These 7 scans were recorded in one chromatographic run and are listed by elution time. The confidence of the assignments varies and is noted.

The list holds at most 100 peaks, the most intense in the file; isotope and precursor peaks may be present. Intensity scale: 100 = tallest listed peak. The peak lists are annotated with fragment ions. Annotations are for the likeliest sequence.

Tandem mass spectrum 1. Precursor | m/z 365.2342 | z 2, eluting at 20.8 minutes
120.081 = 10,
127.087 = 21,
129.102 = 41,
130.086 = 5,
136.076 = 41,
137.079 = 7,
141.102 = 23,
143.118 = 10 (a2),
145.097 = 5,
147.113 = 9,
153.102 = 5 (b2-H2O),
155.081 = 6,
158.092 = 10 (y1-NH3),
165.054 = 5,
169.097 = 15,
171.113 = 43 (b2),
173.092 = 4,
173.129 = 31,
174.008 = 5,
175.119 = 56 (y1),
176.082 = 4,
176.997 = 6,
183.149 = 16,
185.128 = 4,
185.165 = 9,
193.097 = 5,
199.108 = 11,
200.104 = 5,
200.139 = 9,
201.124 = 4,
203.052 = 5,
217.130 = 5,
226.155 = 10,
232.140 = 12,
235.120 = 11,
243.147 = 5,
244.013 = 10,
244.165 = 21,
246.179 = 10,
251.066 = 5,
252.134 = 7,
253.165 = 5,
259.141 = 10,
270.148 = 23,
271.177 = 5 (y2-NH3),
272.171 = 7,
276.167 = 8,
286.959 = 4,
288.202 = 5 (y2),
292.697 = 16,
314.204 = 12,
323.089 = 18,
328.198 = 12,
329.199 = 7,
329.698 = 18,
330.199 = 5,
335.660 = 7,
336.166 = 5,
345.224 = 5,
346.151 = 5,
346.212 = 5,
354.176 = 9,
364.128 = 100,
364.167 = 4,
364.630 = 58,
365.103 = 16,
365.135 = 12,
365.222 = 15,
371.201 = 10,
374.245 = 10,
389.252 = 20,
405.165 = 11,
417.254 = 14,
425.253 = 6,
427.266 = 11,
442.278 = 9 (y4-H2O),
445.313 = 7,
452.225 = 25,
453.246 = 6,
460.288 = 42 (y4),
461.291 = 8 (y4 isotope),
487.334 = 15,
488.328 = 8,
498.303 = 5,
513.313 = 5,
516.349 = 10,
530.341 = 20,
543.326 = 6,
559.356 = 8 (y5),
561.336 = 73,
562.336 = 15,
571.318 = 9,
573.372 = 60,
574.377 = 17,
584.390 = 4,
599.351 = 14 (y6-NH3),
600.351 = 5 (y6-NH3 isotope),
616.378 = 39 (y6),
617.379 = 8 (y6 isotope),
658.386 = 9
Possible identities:
* LGVTALR [75%]

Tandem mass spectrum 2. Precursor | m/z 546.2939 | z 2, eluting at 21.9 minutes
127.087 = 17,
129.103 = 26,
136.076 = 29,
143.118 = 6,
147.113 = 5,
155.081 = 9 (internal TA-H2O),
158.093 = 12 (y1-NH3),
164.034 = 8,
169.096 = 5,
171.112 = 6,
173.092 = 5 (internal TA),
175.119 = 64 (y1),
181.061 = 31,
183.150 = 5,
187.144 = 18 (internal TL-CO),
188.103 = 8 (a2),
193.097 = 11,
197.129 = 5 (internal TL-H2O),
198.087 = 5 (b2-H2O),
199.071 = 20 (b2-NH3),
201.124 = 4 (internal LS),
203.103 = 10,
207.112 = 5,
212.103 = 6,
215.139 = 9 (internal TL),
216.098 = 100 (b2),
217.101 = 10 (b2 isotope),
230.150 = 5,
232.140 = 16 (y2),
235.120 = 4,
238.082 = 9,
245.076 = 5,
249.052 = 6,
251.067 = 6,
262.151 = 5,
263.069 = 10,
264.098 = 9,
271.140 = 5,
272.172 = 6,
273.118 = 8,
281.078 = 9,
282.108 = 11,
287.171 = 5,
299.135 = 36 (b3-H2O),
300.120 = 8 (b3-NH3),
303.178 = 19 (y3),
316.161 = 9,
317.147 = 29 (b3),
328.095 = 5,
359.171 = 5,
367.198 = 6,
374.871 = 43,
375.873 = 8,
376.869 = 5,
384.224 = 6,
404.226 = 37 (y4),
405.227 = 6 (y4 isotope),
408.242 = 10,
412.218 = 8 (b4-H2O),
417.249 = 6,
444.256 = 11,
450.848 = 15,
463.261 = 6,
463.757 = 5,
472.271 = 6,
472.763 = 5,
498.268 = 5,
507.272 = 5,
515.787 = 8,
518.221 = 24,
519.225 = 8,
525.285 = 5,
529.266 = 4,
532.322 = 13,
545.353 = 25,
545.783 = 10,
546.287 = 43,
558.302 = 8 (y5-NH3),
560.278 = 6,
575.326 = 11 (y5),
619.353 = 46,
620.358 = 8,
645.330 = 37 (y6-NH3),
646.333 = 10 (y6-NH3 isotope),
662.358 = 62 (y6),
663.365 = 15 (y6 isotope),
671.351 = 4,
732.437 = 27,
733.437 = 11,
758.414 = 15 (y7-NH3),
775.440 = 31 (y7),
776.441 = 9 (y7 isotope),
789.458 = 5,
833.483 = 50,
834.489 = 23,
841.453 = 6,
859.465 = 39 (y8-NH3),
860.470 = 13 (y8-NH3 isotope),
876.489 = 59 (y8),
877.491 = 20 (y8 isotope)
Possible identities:
* SQTLSK[Carbamyl]TAGR [90%]
Residues the ladder does not order: S1-Q2

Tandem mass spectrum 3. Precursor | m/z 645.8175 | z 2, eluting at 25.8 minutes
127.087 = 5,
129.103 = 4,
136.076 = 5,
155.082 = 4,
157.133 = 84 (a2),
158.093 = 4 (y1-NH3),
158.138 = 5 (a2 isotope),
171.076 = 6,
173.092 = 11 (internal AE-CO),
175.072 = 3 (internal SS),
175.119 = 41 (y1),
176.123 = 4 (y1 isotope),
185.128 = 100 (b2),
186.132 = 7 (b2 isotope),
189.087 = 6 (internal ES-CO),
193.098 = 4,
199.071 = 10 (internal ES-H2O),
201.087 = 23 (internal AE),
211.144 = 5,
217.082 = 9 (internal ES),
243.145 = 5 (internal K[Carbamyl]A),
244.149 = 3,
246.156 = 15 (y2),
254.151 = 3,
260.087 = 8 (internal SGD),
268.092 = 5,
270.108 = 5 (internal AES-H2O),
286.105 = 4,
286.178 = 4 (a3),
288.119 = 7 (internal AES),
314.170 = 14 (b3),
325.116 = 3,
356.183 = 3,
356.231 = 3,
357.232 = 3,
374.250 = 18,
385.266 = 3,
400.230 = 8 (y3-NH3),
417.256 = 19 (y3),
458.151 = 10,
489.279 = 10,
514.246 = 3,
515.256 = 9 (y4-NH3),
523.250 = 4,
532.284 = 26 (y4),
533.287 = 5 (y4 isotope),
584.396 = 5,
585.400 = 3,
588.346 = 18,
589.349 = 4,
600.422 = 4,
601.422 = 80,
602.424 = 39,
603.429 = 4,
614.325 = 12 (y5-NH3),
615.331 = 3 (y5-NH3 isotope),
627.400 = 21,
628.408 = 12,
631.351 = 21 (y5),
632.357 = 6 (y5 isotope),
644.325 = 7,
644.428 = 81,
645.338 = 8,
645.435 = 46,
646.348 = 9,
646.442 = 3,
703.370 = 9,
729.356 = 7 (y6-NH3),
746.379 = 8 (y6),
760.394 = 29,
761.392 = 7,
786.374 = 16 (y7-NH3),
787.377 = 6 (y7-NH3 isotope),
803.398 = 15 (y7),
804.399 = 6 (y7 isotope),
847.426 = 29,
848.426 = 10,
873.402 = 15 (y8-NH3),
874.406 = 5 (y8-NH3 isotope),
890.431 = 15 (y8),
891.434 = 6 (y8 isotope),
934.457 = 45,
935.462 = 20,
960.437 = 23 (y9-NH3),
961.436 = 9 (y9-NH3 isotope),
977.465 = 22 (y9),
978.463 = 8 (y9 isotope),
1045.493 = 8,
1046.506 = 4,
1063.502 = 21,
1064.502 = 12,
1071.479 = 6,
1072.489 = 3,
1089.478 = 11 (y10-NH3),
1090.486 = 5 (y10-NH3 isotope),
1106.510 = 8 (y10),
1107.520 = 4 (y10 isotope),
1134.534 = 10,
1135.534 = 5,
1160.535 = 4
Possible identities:
* LAESSGDVDK[Carbamyl]AR [90%]
Residues the ladder does not order: L1-A2

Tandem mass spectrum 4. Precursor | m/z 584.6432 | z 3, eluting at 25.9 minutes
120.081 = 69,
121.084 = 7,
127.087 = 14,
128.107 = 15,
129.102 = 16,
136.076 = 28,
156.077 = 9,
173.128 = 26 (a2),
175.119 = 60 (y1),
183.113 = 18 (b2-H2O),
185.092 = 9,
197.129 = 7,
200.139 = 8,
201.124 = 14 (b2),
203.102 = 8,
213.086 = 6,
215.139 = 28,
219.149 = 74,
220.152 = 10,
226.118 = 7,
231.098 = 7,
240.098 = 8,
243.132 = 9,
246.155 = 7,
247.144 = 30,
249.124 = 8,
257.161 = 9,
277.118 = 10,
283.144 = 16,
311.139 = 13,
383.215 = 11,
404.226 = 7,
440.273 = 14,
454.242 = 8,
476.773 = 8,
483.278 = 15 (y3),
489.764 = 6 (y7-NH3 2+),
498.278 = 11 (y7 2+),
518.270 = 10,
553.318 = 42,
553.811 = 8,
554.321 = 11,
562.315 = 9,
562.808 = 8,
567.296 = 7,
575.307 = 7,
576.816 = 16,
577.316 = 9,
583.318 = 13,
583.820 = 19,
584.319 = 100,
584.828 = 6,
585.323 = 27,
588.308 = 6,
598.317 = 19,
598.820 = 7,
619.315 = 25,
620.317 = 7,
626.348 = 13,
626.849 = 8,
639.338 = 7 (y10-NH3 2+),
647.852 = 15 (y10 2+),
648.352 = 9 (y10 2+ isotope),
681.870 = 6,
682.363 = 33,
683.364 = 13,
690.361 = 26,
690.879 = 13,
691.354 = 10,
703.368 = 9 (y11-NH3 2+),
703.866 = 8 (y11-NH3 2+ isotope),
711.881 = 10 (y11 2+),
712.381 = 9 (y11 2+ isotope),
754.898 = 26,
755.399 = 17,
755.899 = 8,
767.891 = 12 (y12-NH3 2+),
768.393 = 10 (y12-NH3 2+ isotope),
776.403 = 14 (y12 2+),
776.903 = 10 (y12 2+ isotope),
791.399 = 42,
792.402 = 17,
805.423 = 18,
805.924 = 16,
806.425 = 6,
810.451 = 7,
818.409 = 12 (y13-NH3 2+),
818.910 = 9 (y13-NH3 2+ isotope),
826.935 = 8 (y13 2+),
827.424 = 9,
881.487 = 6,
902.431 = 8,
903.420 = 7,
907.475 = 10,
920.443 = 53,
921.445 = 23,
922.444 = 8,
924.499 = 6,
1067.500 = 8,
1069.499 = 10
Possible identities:
* VTEQVAELRQDHK[Carbamyl]R [85%]
Residues the ladder does not order: V5-E7, L8-D11, H12-K13

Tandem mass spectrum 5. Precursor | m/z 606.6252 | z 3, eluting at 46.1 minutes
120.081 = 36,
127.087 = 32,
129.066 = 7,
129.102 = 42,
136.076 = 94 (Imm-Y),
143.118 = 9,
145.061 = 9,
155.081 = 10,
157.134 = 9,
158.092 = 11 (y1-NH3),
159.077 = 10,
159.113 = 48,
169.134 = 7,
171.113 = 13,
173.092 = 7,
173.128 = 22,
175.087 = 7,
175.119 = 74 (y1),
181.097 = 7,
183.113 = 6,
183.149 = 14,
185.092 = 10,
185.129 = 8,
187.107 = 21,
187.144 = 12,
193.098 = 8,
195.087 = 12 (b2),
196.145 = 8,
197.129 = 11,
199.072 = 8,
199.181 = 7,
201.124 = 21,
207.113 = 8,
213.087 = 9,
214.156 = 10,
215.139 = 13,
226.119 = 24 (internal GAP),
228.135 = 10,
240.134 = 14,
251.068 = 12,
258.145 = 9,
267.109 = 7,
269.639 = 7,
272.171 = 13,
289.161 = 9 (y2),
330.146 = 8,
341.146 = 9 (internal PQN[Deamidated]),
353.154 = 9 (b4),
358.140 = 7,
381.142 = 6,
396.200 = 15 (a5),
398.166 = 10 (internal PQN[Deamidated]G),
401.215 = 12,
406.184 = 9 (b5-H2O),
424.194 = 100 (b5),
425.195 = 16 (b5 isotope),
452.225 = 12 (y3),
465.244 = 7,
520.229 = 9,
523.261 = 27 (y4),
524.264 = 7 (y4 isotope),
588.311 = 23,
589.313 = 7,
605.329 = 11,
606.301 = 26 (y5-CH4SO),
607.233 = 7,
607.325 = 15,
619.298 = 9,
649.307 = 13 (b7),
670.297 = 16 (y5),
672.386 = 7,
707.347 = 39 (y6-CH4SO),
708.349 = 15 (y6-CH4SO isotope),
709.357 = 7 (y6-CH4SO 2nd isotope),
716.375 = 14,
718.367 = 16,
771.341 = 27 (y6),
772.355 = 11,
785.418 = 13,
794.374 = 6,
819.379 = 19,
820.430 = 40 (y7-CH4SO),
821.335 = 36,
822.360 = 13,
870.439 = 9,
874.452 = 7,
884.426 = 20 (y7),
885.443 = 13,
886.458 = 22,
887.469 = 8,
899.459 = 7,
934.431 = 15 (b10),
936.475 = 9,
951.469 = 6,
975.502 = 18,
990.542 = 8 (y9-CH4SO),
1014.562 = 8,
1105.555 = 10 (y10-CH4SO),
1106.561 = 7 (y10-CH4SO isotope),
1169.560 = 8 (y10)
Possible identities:
* HGTGAPQN[Deamidated]GILTM[Oxidation]AYNR [95%]
Residues the ladder does not order: H1-G2, T3-G4, P6-Q7, N8-I10

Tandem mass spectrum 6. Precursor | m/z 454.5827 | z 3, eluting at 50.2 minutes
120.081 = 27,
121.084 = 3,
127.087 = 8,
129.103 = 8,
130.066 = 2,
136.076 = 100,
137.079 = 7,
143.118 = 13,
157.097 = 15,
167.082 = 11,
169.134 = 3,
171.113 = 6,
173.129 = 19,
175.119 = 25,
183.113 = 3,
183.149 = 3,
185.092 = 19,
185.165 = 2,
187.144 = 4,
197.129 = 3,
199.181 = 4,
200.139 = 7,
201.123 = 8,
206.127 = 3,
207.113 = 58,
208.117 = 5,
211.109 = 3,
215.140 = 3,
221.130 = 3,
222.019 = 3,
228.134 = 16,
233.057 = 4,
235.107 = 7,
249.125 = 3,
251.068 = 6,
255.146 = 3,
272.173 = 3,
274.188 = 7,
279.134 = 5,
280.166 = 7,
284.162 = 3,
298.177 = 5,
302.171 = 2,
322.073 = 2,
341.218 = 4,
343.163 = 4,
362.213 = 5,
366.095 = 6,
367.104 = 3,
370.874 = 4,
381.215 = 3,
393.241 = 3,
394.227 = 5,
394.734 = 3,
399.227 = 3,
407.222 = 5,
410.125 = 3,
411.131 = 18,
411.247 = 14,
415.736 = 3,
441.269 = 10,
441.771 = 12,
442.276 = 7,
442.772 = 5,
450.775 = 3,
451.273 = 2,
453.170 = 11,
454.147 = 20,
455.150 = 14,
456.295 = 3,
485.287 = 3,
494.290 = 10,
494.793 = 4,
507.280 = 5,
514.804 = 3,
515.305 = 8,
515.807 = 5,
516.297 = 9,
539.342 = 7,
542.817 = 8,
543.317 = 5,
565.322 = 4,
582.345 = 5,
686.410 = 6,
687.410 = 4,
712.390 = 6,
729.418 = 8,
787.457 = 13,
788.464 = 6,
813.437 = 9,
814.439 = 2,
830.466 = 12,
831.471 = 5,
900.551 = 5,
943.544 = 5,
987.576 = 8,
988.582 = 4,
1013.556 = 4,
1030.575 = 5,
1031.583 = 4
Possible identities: unassigned

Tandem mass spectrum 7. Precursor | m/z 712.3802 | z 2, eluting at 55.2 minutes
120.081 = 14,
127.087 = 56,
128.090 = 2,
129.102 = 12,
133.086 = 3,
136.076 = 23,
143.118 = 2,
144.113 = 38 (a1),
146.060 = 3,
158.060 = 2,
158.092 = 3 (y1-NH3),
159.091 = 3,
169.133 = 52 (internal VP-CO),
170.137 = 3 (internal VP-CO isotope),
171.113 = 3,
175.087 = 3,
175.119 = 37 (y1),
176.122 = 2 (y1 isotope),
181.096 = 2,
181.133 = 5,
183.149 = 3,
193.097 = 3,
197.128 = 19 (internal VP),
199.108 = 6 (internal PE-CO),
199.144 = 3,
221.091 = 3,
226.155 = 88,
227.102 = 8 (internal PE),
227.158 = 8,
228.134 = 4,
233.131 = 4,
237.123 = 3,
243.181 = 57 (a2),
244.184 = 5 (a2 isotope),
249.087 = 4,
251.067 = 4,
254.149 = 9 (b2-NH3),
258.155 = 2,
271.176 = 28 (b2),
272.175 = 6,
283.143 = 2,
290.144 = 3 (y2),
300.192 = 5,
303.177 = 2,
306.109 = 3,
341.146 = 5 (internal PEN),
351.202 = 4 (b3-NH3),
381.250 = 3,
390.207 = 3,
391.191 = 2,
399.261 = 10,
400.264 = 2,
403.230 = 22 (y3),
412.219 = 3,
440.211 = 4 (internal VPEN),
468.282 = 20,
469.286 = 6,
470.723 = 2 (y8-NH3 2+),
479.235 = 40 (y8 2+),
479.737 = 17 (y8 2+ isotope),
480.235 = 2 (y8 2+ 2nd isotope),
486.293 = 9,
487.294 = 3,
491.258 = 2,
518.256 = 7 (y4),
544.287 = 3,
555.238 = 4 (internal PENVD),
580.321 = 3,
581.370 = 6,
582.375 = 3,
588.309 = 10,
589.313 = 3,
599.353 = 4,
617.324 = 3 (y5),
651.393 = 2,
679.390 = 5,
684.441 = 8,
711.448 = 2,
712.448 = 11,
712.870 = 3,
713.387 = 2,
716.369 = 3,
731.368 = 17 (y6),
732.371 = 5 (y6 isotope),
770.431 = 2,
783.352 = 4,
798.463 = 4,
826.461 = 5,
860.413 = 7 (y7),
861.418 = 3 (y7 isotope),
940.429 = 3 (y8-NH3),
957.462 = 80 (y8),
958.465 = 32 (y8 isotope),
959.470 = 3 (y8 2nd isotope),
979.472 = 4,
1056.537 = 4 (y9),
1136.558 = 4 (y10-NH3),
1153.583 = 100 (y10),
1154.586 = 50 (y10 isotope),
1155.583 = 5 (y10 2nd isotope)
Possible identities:
* K[Carbamyl]VPVPENVDLDR [85%]
Residues the ladder does not order: K1-V2

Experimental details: Photoaffinity probe (7.5 µM) labelling with UV crosslinking, then click chemistry to biotin-TAMRA. Streptavidin enrichment with on-bead trypsin/Lys-C digestion, or in-gel digestion. Nano-LC on a 50 cm C18 column, DDA on Q Exactive Plus/HF. Protein digestion was performed with trypsin.